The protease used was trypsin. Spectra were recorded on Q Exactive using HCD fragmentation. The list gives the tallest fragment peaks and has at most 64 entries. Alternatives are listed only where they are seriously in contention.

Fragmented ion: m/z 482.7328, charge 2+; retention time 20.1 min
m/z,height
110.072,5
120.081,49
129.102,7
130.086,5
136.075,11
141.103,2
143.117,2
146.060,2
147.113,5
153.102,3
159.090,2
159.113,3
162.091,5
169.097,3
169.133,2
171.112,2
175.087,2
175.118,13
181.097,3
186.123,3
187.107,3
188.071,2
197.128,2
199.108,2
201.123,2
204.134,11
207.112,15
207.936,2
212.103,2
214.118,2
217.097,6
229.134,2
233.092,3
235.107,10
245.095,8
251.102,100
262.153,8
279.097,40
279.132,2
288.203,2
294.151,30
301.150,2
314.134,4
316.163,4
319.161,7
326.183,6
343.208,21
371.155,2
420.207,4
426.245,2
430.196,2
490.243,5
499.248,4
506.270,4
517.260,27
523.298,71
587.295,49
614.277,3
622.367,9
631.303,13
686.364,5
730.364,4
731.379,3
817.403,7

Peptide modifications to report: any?
Yes: oxidation on M5.

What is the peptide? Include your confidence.
DYVPM[Oxidation]PAR - confident

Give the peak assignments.
* 136.075 = imm Y
* 141.103 = internal-PA-CO
* 169.097 = internal-PA
* 169.133 = internal-VP-CO
* 175.118 = y1
* 197.128 = internal-VP
* 245.095 = internal-PM[Oxidation]
* 251.102 = a2
* 262.153 = y5-CH4SO^2
* 279.097 = b2
* 294.151 = y5^2
* 326.183 = y3-NH3
* 343.208 = y3
* 426.245 = y4-CH4SO
* 490.243 = y4
* 523.298 = y5-CH4SO
* 587.295 = y5
* 622.367 = y6-CH4SO
* 686.364 = y6

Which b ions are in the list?
b2.